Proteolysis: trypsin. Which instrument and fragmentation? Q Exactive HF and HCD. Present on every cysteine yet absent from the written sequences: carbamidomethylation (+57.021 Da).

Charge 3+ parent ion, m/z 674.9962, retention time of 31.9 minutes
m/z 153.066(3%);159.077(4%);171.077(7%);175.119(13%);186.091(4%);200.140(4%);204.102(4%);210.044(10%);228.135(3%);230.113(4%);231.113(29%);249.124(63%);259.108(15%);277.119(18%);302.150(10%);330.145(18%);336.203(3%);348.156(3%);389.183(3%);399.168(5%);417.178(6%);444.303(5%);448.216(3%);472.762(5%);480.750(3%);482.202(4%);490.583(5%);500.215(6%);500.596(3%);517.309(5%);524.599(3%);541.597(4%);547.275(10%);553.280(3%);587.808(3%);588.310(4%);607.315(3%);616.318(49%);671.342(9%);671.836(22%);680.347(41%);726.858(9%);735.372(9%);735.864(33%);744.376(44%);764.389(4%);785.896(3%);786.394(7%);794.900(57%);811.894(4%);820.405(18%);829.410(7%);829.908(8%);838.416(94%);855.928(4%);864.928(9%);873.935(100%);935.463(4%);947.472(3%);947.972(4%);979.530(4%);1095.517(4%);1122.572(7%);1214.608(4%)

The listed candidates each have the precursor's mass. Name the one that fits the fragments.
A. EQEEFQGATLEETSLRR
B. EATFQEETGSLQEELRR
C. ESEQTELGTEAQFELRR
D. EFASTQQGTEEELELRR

D fits best.

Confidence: 0.99
What each peak is: 159.08 is AS internal | 175.12 is y(1) | 230.11 is TQ internal | 249.12 is a(2) | 259.11 is b(2)-H2O | 277.12 is b(2) | 330.15 is b(3)-H2O | 348.16 is b(3) | 417.18 is b(4)-H2O | 444.30 is y(3) | 472.76 is y(7)++ | 587.81 is y(9)++ | 588.31 is y(9)++ isotope | 607.32 is y(10)-H2O++ | 616.32 is y(10)++ | 671.34 is y(11)-H2O++ | 671.84 is y(11)-NH3++ | 680.35 is y(11)++ | 735.37 is y(12)-H2O++ | 735.86 is y(12)-NH3++ | 744.38 is y(12)++ | 785.90 is y(13)-H2O++ | 786.39 is y(13)-NH3++ | 794.90 is y(13)++ | 829.41 is y(14)-H2O++ | 829.91 is y(14)-NH3++ | 838.42 is y(14)++ | 864.93 is y(15)-H2O++ | 873.94 is y(15)++ | 947.47 is y(16)++ | 947.97 is y(16)++ isotope | 1214.61 is y(10)-NH3